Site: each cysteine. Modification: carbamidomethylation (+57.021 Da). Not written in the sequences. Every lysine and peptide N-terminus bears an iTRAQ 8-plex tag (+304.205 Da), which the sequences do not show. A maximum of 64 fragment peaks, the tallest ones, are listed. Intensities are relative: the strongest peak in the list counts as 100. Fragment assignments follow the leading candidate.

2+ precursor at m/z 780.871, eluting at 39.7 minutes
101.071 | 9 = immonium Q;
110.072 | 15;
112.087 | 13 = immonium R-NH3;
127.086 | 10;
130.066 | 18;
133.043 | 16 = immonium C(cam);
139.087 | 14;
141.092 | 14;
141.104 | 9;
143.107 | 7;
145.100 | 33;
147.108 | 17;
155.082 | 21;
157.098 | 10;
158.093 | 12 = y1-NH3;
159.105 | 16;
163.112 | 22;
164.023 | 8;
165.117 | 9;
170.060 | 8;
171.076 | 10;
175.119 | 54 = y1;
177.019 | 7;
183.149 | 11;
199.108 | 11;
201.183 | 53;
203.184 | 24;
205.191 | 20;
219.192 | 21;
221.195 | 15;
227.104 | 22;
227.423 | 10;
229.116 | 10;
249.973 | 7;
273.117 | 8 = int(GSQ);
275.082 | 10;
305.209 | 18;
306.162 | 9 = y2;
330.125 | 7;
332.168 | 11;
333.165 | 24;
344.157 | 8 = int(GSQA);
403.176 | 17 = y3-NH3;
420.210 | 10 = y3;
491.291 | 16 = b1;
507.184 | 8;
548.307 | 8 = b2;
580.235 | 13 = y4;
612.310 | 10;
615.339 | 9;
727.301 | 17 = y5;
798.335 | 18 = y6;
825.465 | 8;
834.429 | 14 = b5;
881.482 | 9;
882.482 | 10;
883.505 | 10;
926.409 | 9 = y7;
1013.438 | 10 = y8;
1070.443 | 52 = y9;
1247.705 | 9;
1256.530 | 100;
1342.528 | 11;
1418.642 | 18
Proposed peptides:
* WGSQAFCNMR: 99%
Modifications: only the fixed ones | Molecular formula: C60[13C]7H101N20[15N]O18S2 | Monoisotopic mass: 1559.7280 Da | Intensity explained: 30% | Cleavages seen: 9 of 9 | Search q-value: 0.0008

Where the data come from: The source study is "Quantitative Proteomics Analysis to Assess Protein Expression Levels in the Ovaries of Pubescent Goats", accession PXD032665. organism=Capra hircus. Conditions of this sample: strain: Anhui white goat; material: ovary; itraq mix: prepubertal and pubertal ovaries. The peptides result from digestion with trypsin. Recorded on Q Exactive HF.